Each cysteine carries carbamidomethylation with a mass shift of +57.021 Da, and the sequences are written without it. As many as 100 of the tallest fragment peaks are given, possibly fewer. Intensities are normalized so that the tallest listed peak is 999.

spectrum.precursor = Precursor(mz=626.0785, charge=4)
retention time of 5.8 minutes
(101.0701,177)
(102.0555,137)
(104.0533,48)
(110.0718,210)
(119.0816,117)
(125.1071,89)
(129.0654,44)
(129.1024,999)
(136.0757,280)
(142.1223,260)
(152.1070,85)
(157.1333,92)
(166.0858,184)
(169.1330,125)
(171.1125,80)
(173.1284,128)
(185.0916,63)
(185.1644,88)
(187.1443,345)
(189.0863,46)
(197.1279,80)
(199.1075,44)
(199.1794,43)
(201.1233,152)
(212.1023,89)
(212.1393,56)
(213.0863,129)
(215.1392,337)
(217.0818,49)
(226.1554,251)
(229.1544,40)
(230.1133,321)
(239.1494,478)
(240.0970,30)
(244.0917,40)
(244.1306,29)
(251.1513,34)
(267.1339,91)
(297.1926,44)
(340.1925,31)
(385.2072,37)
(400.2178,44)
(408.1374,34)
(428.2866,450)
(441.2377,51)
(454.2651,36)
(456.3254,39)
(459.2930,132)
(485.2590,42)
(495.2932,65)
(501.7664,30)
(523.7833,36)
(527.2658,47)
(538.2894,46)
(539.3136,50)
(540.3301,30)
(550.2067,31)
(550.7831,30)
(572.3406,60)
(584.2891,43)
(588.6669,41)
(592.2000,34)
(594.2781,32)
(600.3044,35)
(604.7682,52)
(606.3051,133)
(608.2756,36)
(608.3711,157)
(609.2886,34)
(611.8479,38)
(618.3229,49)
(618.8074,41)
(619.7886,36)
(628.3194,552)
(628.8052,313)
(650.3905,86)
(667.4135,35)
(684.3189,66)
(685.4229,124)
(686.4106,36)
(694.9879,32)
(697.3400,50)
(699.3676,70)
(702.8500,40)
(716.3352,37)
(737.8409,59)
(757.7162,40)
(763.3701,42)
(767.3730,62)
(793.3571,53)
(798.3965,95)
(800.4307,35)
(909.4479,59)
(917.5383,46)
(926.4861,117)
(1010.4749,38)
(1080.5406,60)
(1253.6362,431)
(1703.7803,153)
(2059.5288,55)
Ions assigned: 187.1443 = a2 | 215.1392 = b2 | 166.0858 = y1 | 101.0701 = imm(Q) | 1703.7803 = y15 | 685.4229 = b6 | 926.4861 = y8 | 798.3965 = y7 | 267.1339 = y2 | 197.1279 = b2-H2O | 572.3406 = b5 | 737.8409 = y13++ | 793.3571 = y14-NH3++ | 697.3400 = y6 | 667.4135 = b6-H2O
Leading candidate: LTQTKIITQDGDNFKTKTNSTF
Estimated confidence: probable
Other possibilities: none
Modified residues: none
Chemical formula: C109H177N29O38
Share of listed intensity explained: 18%
Protein's organism: Mus musculus
Neutral mass: 2500.285 Da
Order taken from the database: L1-T2, Q3-K5, T8-Q9, D10-F14, K17-S20

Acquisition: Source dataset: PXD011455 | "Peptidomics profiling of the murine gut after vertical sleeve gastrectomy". Sample organism: Mus musculus. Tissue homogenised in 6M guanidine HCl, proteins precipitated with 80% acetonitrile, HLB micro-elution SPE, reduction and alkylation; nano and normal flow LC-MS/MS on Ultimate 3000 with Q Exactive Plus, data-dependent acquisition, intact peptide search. Experimental condition: extract: 80% acetonitrile supernatant, HLB solid phase extraction, reduced and alkylated peptides. The spectra come from peptides that were not subjected to protease digestion.